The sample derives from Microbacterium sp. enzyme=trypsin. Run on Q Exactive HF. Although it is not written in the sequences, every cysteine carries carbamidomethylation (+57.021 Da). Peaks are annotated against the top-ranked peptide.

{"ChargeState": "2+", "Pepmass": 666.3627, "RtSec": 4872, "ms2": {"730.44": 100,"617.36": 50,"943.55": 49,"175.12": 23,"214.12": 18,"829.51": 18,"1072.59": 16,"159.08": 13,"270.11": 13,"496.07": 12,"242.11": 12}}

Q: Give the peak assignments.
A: y1 (175.12); y5 (617.36); y6 (730.44); y7 (829.51); y8 (943.55); y9 (1072.59); b2 (159.08); b3-H2O (242.11); internal NV (214.12)

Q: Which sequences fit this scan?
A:
1) TGTENVITLIDR, confident

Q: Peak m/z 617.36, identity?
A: The peak at m/z 617.36 is y5: the last 5 residues (TLIDR), charge 1+.

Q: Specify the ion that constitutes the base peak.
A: The annotation at m/z 730.44 is y6, which stands for the last 6 residues (ITLIDR), charge 1+.

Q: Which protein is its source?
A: UDP-N-acetylglucosamine--N-acetylmuramyl-(Pentapeptide) pyrophosphoryl-undecaprenol N-acetylglucosamine transferase (NMQ05_07175, A0ACD4BA64, Microbacterium maritypicum), residues 342 to 353.

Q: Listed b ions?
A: b2.